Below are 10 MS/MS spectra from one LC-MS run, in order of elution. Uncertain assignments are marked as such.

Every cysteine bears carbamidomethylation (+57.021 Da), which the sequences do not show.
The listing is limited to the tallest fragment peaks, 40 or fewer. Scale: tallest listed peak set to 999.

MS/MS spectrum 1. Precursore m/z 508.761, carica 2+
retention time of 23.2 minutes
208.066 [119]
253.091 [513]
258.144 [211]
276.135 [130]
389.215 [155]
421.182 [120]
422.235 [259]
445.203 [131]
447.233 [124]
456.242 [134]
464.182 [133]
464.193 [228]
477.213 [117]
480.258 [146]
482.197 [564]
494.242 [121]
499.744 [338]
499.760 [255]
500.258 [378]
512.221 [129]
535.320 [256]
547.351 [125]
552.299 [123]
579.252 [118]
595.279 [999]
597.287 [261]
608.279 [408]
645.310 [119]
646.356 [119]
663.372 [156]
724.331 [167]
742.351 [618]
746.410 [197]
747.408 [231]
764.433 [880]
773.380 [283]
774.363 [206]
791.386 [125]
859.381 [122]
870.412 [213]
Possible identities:
- DHTQLFQK [99%]
Species: Candidatus Lokiarchaeum
Neutral mass: 1015.507 Da
Interpreted peaks:
mz,ion
253.091,b(2)
258.144,y(2)-17
389.215,QLF internal
422.235,y(3)
464.193,b(4)-18
482.197,b(4)
499.760,parent-18^2
500.258,parent-17^2
535.320,y(4)
595.279,b(5)
646.356,y(5)-17
663.372,y(5)
724.331,b(6)-18
742.351,b(6)
746.410,y(6)-18
747.408,y(6)-17
764.433,y(6)
870.412,b(7)

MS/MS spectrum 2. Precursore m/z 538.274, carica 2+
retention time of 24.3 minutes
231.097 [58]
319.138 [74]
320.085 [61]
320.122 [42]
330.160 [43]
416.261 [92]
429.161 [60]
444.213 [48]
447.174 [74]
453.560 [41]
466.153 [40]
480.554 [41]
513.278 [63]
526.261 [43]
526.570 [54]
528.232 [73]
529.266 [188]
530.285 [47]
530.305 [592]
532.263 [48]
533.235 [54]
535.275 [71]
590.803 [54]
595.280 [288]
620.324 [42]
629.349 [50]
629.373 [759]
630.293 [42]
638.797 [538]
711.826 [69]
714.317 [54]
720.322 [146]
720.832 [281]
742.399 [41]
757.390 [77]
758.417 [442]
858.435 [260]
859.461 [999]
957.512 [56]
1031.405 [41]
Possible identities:
- SETEVNIAGR [99%]
Species: Candidatus Lokiarchaeum
Neutral mass: 1074.533 Da
Interpreted peaks:
mz,ion
231.097,ET internal
416.261,y(4)
429.161,b(4)-18
447.174,b(4)
513.278,y(5)-17
528.232,b(5)-18
529.266,parent-18^2
530.305,y(5)
629.373,y(6)
758.417,y(7)
859.461,y(8)

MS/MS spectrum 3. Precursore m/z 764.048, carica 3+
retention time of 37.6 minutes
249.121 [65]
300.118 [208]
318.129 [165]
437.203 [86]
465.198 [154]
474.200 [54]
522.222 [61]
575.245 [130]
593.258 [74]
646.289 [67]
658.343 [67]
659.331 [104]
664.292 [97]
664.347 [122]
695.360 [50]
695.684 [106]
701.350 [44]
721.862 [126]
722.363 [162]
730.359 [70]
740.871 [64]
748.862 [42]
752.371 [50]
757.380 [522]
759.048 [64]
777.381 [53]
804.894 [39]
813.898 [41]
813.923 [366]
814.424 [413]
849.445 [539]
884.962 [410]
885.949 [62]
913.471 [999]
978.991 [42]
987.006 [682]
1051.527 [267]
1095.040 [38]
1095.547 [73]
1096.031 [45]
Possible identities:
- TSEFGAAIADNGQGREHAFLAK [90%]
Species: Candidatus Lokiarchaeum
Neutral mass: 2289.122 Da
Interpreted peaks:
mz,ion
300.118,b(3)-18
318.129,b(3)
437.203,a(4)
465.198,b(4)
522.222,b(5)
575.245,b(6)-18
593.258,b(6)
646.289,b(7)-18
658.343,y(19)^3
664.292,b(7)
664.347,y(12)^2
701.350,y(20)^3
721.862,y(13)^2
722.363,y(13)^2 13C
748.862,y(14)-17^2
757.380,y(14)^2
777.381,b(8)
813.923,y(15)^2
814.424,y(15)^2 13C
849.445,y(16)^2
884.962,y(17)^2
913.471,y(18)^2
987.006,y(19)^2
1051.527,y(20)^2
1095.040,y(21)^2
1095.547,y(21)^2 13C

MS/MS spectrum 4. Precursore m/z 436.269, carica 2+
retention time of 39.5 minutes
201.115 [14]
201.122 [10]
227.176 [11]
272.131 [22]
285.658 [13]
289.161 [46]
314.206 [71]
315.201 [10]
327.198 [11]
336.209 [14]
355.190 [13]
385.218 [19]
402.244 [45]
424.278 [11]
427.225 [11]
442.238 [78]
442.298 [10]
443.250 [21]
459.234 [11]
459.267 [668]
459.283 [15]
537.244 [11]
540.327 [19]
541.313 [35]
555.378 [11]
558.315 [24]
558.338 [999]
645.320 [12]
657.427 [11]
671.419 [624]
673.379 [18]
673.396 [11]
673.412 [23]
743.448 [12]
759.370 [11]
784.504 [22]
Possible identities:
- SLIVGLGGR [99%]
Species: Candidatus Lokiarchaeum
Neutral mass: 870.523 Da
Interpreted peaks:
mz,ion
201.122,b(2)
227.176,LI internal
272.131,y(3)-17
289.161,y(3)
314.206,b(3)
336.209,y(7)^2
385.218,y(4)-17
402.244,y(4)
442.238,y(5)-17
459.267,y(5)
541.313,y(6)-17
558.338,y(6)
671.419,y(7)
784.504,y(8)

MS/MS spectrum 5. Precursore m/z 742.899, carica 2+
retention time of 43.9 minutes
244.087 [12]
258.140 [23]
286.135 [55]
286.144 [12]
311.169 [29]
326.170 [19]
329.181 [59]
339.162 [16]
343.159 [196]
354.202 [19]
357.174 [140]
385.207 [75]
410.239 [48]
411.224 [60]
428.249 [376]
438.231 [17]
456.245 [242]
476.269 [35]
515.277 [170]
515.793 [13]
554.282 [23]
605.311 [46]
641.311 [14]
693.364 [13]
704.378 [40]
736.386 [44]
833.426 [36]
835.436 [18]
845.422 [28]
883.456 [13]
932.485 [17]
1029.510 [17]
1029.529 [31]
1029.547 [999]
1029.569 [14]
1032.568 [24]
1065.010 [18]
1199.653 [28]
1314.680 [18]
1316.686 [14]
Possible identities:
- VADGIPVEVESIEK [99%]
Species: Candidatus Lokiarchaeum
Neutral mass: 1483.783 Da
Interpreted peaks:
mz,ion
286.144,b(3)
326.170,PVE internal
343.159,b(4)
357.174,ADGI internal
428.249,a(5)
438.231,b(5)-18
456.245,b(5)
476.269,y(4)
515.277,y(9)^2
554.282,PVEVE internal
605.311,y(5)
641.311,PVEVES internal
693.364,y(13)^2
704.378,y(6)
833.426,y(7)
932.485,y(8)
1029.547,y(9)
1199.653,y(11)
1314.680,y(12)

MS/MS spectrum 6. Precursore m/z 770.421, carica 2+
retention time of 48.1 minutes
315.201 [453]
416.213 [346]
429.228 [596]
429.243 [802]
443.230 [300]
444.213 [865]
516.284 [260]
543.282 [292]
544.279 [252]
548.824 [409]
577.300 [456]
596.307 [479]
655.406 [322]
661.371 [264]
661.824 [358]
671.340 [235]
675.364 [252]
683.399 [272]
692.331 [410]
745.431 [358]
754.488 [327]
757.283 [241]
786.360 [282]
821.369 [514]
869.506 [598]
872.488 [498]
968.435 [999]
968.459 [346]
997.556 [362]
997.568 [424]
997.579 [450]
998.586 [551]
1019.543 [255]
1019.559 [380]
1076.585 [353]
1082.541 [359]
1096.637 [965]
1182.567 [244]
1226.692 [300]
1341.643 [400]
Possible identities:
- NSLEVQDVLLNPAK [99%]
Species: Candidatus Lokiarchaeum
Neutral mass: 1538.827 Da
Interpreted peaks:
mz,ion
315.201,y(3)
416.213,a(4)
429.243,y(4)
444.213,b(4)
543.282,b(5)
548.824,y(10)^2
655.406,y(6)
661.371,y(12)-17^2
671.340,b(6)
754.488,y(7)
786.360,b(7)
869.506,y(8)
997.568,y(9)
1096.637,y(10)

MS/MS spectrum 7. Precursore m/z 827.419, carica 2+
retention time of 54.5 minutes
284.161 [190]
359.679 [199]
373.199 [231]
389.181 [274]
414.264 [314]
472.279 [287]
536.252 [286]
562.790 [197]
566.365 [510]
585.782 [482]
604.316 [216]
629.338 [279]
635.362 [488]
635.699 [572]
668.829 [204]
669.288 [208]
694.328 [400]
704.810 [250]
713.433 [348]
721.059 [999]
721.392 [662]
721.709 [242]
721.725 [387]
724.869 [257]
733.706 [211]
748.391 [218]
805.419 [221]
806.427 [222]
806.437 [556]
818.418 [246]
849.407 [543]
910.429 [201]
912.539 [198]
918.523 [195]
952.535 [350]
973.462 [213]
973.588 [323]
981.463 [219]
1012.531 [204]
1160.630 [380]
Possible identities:
- TTGAYNQIFWDPIK [90%]
Species: Candidatus Lokiarchaeum
Neutral mass: 1652.823 Da
Interpreted peaks:
mz,ion
472.279,y(4)
805.419,y(6)
806.427,y(6) 13C
818.418,parent-18^2
849.407,b(8)
918.523,y(7)
1160.630,y(9)

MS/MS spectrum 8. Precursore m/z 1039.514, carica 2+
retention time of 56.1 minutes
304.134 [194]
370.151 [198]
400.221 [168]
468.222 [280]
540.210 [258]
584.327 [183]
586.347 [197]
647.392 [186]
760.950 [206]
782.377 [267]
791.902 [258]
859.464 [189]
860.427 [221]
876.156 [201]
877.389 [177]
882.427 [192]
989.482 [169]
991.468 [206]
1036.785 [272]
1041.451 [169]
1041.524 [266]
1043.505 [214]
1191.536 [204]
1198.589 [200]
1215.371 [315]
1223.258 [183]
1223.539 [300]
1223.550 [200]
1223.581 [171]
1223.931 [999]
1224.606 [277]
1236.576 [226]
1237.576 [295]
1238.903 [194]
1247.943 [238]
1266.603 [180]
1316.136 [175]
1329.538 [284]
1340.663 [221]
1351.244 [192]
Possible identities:
- NITAIAVGFCDGLNLGNNSK [60%]
Neutral mass: 2077.013 Da
Interpreted peaks:
mz,ion
400.221,b(4)
859.464,y(8)
1191.536,y(11)

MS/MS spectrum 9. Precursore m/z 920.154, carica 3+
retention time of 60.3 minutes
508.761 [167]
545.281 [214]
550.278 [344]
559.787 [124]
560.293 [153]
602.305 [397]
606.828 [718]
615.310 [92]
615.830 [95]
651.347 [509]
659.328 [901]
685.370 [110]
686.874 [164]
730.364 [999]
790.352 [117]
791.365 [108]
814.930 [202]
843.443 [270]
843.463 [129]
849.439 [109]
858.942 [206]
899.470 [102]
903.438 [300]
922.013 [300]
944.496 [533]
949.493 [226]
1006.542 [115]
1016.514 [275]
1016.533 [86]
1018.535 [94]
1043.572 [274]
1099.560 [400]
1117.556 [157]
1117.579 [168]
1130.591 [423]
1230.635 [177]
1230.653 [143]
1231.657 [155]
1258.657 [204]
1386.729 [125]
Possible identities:
- RMPLVQEYIQQFGIDPNRVWLR [60%]
Neutral mass: 2757.440 Da
Interpreted peaks:
mz,ion
686.874,y(11)^2
814.930,y(13)^2
843.443,b(14)-18^2
944.496,y(15)-17^2
949.493,b(16)-18^2
1130.591,b(9)
1230.653,a(10)
1231.657,a(10) 13C
1258.657,b(10)
1386.729,b(11)

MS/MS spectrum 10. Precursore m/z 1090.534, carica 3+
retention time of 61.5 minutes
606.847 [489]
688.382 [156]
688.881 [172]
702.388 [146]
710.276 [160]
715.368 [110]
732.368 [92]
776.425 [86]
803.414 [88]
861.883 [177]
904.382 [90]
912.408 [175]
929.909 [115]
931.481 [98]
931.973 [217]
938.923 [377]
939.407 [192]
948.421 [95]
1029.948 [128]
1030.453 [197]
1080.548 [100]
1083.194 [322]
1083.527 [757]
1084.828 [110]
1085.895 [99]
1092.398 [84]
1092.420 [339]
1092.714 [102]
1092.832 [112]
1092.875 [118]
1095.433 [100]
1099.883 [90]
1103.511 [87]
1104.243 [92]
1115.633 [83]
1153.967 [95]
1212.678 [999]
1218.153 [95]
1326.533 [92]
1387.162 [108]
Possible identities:
- GNLAAAYAAMDADIDCVTAYPITPQTTVVEK [60%]
Neutral mass: 3268.580 Da
Interpreted peaks:
mz,ion
606.847,y(11)^2
688.382,y(12)^2
688.881,y(12)^2 13C
732.368,b(8)
803.414,b(9)
1115.633,y(10)
1212.678,y(11)

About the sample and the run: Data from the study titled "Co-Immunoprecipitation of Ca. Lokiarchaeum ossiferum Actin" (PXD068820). Species: Candidatus Lokiarchaeum ossiferum. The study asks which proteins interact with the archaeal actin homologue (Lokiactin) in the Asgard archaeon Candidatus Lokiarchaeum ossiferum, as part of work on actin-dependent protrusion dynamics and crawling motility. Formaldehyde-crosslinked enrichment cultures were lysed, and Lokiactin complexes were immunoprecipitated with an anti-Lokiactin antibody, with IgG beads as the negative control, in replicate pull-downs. Proteins were digested with trypsin. The data come from timsTOF HT.